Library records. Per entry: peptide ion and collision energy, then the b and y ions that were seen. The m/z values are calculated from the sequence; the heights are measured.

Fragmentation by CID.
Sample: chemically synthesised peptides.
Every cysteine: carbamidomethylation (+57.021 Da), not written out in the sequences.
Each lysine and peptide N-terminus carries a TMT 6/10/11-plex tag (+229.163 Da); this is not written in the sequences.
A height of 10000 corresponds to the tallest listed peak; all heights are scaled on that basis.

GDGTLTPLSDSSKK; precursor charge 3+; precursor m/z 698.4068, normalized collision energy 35
454.302 [10000] y4^2
846.501 [3401] y12^2
660.400 [2700] y8^2
1186.615 [2300] b10
402.219 [1899] b2
774.419 [1500] b6
673.372 [1100] b5
376.276 [700] y1
560.288 [700] b4
710.924 [700] y9^2
1319.793 [700] y8
511.816 [600] y5^2
555.332 [600] y6^2
767.466 [600] y10^2
859.472 [600] b13^2
907.598 [500] y4
904.014 [400] y13^2
1109.657 [400] y6
410.786 [300] y3^2
733.534 [300] y2
817.990 [300] y11^2
820.566 [300] y3
1022.625 [300] y5
287.192 [200] b1
367.270 [200] y2^2
459.240 [200] b3
984.556 [200] b8
611.874 [100] y7^2
1071.588 [100] b9
1420.841 [100] y9

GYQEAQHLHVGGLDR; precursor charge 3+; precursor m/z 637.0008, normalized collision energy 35
522.259 [10000] b7^2
753.400 [7202] y7
616.341 [5000] y6
906.452 [4099] b6
517.273 [3999] y5
867.942 [3301] b14^2
647.331 [3101] b9^2
601.823 [2600] y11^2
696.865 [2600] b10^2
578.314 [2500] b3
707.356 [2300] b4
866.484 [2200] y8
502.275 [1899] y9^2
725.375 [1700] b11^2
778.393 [1100] b5
377.204 [800] y7^2
433.746 [600] y8^2
1003.543 [600] y9
1043.511 [600] b7
1156.595 [600] b8
450.255 [400] b2
566.305 [400] y10^2
810.428 [400] b13^2
811.905 [400] y14^2
230.629 [300] y4^2
460.251 [300] y4
287.192 [100] b1
290.146 [100] y2
403.230 [100] y3
730.374 [100] y13^2

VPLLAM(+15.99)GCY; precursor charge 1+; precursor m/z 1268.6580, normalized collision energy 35
940.427 [10000] y8
723.497 [2900] b5
652.460 [2400] b4
1087.584 [2100] b8
870.532 [1200] b6
539.375 [1100] b3
927.553 [500] b7
617.206 [400] y5
730.290 [400] y6
546.169 [200] y4
426.291 [100] b2

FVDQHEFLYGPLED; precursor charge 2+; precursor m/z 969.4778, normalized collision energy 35
902.959 [10000] b13^2
1408.710 [3796] b9
1245.646 [3291] b8
838.438 [2786] b12^2
733.369 [2405] b10^2
591.334 [2279] b3
856.451 [1772] b5
1132.562 [1646] b7
1465.731 [1646] b10
530.246 [1519] y5
693.309 [1393] y6
985.494 [1393] b6
704.859 [1266] b9^2
566.785 [1140] b7^2
623.327 [1140] b8^2
719.393 [1013] b4
781.362 [1013] y13^2
953.461 [1013] y8
473.224 [759] y4
806.393 [759] y7
781.896 [633] b11^2
731.828 [506] y12^2
1347.622 [506] y11
376.171 [380] y3
1082.504 [380] y9
377.239 [253] b1
476.307 [253] b2
1219.563 [253] y10
1562.784 [253] b11
610.285 [127] y10^2
674.314 [127] y11^2
1462.649 [127] y12
1561.717 [127] y13

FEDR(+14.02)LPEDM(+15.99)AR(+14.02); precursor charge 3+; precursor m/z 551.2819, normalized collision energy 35
623.319 [10000] b8^2
506.281 [6201] b2
573.782 [5400] y9^2
621.308 [4199] b3
748.329 [3301] y6
516.269 [3101] y8^2
407.207 [2800] y3
396.216 [2400] b4^2
565.806 [2100] b7^2
732.356 [2000] b10^2
696.837 [1200] b9^2
452.758 [1100] b5^2
374.668 [900] y6^2
522.234 [900] y4
189.135 [500] y1
377.239 [500] b1
638.304 [500] y10^2
861.413 [500] y7
501.285 [400] b6^2
431.210 [300] y7^2
651.277 [300] y5
260.172 [200] y2
326.142 [200] y5^2

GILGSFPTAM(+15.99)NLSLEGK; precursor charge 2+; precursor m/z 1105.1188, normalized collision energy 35
1073.619 [10000] b9
1405.756 [600] y11
804.482 [500] b6
657.413 [300] b5
433.297 [200] y2
513.360 [200] b3
762.456 [200] y5
776.916 [200] y12^2
400.276 [100] b2
562.340 [100] y3
570.381 [100] b4
989.583 [100] y7
1552.824 [100] y12
1696.878 [100] y14
1776.940 [100] b15

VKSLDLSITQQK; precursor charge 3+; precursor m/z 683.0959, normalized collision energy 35
733.441 [10000] y4
504.334 [6968] y2
1046.641 [5454] y7
632.393 [4849] y3
708.447 [4849] b9^2
376.276 [4546] y1
772.477 [3635] b10^2
773.529 [3030] b3
836.506 [2424] b11^2
846.525 [2424] y5
933.557 [2122] y6
601.381 [909] b7^2
860.024 [909] y11^2
1001.640 [909] b5
1201.756 [909] b7
1114.724 [606] b6
1161.668 [606] y8
1314.840 [606] b8
886.613 [303] b4